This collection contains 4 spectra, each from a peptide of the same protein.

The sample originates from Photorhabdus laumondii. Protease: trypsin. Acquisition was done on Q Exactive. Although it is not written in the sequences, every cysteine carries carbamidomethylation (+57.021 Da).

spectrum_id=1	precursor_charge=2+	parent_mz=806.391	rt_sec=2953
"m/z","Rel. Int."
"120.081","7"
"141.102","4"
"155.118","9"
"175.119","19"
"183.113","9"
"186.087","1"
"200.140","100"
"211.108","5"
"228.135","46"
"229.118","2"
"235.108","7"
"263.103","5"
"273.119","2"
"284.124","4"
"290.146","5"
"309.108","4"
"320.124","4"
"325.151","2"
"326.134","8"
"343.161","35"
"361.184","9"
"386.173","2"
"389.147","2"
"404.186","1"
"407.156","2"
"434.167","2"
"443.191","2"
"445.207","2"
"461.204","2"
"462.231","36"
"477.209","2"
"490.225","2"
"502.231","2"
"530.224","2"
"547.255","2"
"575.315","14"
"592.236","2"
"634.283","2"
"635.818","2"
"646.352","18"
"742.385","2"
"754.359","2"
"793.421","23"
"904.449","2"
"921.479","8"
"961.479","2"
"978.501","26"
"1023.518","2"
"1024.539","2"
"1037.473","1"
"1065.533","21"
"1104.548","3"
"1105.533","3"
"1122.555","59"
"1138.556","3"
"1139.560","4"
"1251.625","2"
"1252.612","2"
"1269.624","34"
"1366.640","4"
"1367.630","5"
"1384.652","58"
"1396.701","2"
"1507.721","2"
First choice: NIDFGSGQFAITADR (0.99)
Peaks accounted for:
ion	m/z
y1	175.12
y2	290.15
y3	361.18
y4	462.23
y5	575.32
y6	646.35
y7	793.42
y8	921.48
y9	978.50
y10	1065.53
y11	1122.56
y12	1269.62
y13	1384.65
b2	228.14
b3	343.16
b4	490.23
b5	547.26
b6	634.28
b10	1037.47
y2-NH3	273.12
y4-NH3	445.21
y8-NH3	904.45
y9-NH3	961.48
y11-H2O	1104.55
y11-NH3	1105.53
y13-H2O	1366.64
y13-NH3	1367.63
b2-NH3	211.11
b3-H2O	325.15
b3-NH3	326.13
b5-NH3	530.22
a2	200.14
GQ internal	186.09
ID internal	229.12
DF-CO internal	235.11
DF internal	263.10
DFG internal	320.12
DFGS internal	407.16
immonium F	120.08

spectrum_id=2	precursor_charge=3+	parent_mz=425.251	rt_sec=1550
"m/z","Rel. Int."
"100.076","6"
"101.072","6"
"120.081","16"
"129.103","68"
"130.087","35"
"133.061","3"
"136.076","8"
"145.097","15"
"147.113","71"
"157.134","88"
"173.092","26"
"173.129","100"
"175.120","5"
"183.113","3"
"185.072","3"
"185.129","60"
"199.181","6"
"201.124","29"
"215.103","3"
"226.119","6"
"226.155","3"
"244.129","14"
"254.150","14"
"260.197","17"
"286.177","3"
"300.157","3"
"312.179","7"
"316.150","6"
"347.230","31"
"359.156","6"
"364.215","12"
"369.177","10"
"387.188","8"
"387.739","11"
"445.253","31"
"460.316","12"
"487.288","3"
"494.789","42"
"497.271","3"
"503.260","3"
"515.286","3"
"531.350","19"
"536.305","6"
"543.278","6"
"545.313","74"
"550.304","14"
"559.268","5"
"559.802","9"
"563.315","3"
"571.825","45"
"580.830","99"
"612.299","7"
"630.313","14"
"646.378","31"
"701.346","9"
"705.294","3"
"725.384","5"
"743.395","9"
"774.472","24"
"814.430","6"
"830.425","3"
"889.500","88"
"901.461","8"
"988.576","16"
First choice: IATVDKDAISIK (0.99)
Peaks accounted for:
ion	m/z
y1	147.11
y2	260.20
y3	347.23
y4	460.32
y5	531.35
y6	646.38
y7	774.47
y7²⁺	387.74
y8	889.50
y8²⁺	445.25
y9	988.58
y9²⁺	494.79
y10²⁺	545.31
y11²⁺	580.83
b2	185.13
b3	286.18
b7	743.40
b8	814.43
y1-H2O	129.10
y1-NH3	130.09
y10-H2O²⁺	536.31
y11-H2O²⁺	571.83
b7-H2O	725.38
a2	157.13
AT-CO internal	145.10
AT internal	173.09
TV-CO internal	173.13
TV-H2O internal	183.11
TV internal	201.12
VD internal	215.10
DK internal	244.13
DAI internal	300.16
TVD internal	316.15
DKD internal	359.16
ATVD internal	387.19

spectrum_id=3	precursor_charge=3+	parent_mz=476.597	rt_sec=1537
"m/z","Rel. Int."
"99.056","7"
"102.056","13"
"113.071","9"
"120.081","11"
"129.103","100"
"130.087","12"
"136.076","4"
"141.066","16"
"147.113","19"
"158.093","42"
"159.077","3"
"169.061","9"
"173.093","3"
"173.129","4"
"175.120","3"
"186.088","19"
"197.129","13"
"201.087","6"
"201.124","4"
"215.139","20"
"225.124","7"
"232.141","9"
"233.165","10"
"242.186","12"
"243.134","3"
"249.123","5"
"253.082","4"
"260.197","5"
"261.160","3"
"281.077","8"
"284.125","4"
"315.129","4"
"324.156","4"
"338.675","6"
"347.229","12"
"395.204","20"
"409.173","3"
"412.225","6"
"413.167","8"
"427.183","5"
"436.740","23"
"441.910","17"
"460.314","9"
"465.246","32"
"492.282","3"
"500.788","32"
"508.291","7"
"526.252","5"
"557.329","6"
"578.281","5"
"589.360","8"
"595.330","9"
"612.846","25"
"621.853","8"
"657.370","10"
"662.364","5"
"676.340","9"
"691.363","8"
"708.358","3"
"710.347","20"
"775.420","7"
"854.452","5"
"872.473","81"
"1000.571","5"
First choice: NAEIKPGEEISIK (0.99)
Peaks accounted for:
ion	m/z
y1	147.11
y2	260.20
y3	347.23
y4	460.31
y5	589.36
y7	775.42
y8	872.47
y8²⁺	436.74
y9	1000.57
y9²⁺	500.79
y10²⁺	557.33
y11²⁺	621.85
y12²⁺	657.37
b2	186.09
b3	315.13
y1-H2O	129.10
y1-NH3	130.09
y2-H2O	242.19
y11-H2O²⁺	612.85
b2-NH3	169.06
a2	158.09
AE-CO internal	173.09
IS-CO internal	173.13
AE internal	201.09
IS internal	201.12
EI-CO internal	215.14
EI-H2O internal	225.12
EI internal	243.13
PGE internal	284.13
KPGE internal	412.23
PGEE internal	413.17
PGEEI internal	526.25
immonium E	102.06

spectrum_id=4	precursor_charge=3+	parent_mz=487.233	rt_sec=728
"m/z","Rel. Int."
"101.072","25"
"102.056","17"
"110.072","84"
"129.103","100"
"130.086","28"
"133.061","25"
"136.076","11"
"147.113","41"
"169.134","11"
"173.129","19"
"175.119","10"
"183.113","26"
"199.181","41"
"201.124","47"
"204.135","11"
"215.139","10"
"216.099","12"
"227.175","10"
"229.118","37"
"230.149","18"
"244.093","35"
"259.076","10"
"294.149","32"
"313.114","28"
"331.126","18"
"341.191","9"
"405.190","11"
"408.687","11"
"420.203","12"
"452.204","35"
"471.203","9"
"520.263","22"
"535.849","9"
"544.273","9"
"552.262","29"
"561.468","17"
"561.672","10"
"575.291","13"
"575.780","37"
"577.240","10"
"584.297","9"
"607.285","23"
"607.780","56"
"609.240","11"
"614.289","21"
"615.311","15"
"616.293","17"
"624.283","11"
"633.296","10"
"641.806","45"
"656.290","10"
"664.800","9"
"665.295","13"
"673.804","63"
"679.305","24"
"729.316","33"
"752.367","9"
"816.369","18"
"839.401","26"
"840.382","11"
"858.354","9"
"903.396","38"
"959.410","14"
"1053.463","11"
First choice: IDQSISHANAEM[Oxidation]K (0.99)
Peaks accounted for:
ion	m/z
y1	147.11
y2	294.15
y6	679.31
y7	816.37
y7²⁺	408.69
y8	903.40
y8²⁺	452.20
y10²⁺	552.26
y11²⁺	616.29
y12²⁺	673.80
b2	229.12
y1-H2O	129.10
y1-NH3	130.09
y2-CH4SO	230.15
y5-CH4SO	544.27
y6-CH4SO	615.31
y7-CH4SO	752.37
y8-CH4SO	839.40
y8-CH4SO²⁺	420.20
y10-CH4SO²⁺	520.26
y11-CH4SO²⁺	584.30
y11-H2O²⁺	607.29
y11-NH3²⁺	607.78
y12-CH4SO²⁺	641.81
y12-H2O²⁺	664.80
y12-NH3²⁺	665.30
a2	201.12
QS internal	216.10
DQ internal	244.09
DQS-H2O internal	313.11
DQS internal	331.13
immonium Q	101.07
immonium E	102.06
immonium H	110.07

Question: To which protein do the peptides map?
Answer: DUF945 family protein (GPY51_03915, A0A6L9JGS7).

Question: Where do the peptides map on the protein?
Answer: IDQSISHANAEMK (33-45), NAEIKPGEEISIK (81-93), NIDFGSGQFAITADR (280-294), IATVDKDAISIK (444-455).

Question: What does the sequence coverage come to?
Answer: 53 of 515 amino acid residues (10%).